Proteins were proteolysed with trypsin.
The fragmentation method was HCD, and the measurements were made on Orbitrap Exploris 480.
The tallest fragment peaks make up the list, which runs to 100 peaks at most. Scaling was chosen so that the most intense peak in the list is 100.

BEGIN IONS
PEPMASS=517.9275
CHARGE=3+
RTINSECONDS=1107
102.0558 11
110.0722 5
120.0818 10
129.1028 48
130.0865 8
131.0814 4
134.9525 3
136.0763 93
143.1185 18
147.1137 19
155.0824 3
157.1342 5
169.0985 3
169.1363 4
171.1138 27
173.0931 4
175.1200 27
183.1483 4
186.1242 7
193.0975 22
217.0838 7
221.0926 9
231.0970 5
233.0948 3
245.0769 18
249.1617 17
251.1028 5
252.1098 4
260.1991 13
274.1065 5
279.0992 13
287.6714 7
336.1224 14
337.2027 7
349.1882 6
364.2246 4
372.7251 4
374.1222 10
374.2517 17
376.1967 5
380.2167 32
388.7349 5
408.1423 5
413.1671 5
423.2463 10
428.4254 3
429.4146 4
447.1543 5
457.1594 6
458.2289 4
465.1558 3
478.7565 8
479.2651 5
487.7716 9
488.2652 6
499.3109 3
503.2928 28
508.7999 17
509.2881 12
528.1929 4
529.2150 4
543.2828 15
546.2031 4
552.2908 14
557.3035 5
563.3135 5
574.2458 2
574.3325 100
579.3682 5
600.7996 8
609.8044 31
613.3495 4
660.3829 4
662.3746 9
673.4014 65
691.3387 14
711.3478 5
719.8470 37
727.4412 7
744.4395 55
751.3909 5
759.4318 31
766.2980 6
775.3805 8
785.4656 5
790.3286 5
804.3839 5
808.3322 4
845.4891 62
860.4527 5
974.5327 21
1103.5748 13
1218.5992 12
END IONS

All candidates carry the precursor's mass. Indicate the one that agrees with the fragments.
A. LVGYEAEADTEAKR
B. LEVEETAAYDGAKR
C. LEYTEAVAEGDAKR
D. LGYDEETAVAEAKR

Choose D, LGYDEETAVAEAKR.

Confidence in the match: 99%
Identified fragments: 175.1200 y1, 374.2517 y3, 503.2928 y4, 574.3325 y5, 287.6714 y5^2+, 673.4014 y6, 337.2027 y6^2+, 744.4395 y7, 372.7251 y7^2+, 845.4891 y8, 423.2463 y8^2+, 974.5327 y9, 487.7716 y9^2+, 1103.5748 y10, 552.2908 y10^2+, 1218.5992 y11, 609.8044 y11^2+, 691.3387 y12^2+, 719.8470 y13^2+, 171.1138 b2, 808.3322 b7, 557.3035 y5-NH3, 543.2828 y10-H2O^2+, 600.7996 y11-H2O^2+, 790.3286 b7-H2O, 143.1185 a2, 155.0824 int TA-H2O, 173.0931 int TA, 193.0975 int GY-CO, 217.0838 int DE-CO, 221.0926 int GY, 231.0970 int ET, 245.0769 int DE, 251.1028 int YD-CO, 279.0992 int YD, 336.1224 int GYD, 374.1222 int DEE, 408.1423 int YDE, 102.0558 imm E, 136.0763 imm Y